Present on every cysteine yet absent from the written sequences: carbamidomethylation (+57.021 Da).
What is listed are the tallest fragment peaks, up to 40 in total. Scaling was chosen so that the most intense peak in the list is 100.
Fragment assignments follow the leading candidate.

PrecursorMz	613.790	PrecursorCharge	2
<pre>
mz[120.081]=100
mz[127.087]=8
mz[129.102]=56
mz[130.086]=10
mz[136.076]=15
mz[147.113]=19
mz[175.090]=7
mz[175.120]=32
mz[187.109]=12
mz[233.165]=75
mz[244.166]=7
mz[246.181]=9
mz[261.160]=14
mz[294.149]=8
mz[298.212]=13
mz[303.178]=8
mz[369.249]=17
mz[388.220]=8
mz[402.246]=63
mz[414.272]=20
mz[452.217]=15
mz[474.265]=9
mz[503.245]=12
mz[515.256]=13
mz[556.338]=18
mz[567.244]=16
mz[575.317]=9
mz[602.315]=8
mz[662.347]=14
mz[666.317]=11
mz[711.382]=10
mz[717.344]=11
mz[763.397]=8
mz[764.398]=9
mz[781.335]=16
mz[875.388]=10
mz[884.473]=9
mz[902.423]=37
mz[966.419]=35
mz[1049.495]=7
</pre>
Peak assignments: 147.113 y1 | 294.149 y2 | 452.217 y4 | 567.244 y5 | 666.317 y6 | 781.335 y7 | 966.419 y9 | 261.160 b2 | 129.102 y1-H2O | 130.086 y1-NH3 | 388.220 y4-CH4SO | 503.245 y5-CH4SO | 602.315 y6-CH4SO | 717.344 y7-CH4SO | 902.423 y9-CH4SO | 1049.495 y10-CH4SO | 233.165 a2 | 120.081 imm F
What it could be:
#1 LFGQDVDGTM[+15.9949]K (highly likely, 90%)
#2 IFGQDVDGTM[+15.9949]K (less likely, 10%)
The sequence fits with Ile and with Leu.
Calculated monoisotopic mass: 1225.5649 Da
Share of listed intensity explained: 59%
Measured neutral mass: 1225.565 Da
Probably co-isolated: AMTVHGGYGVTTSTGLER (3+, m/z 612.97): 175.120 y1 | 474.265 y4 | 575.317 y5 | 662.347 y6 | 763.397 y7

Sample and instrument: Sample conditions: organism: Metallosphaera javensis; material: whole cells; treatment: none (host monoculture). Enzymatic digestion was performed using trypsin. Fragment spectra were generated by HCD and measured on Orbitrap Exploris 480.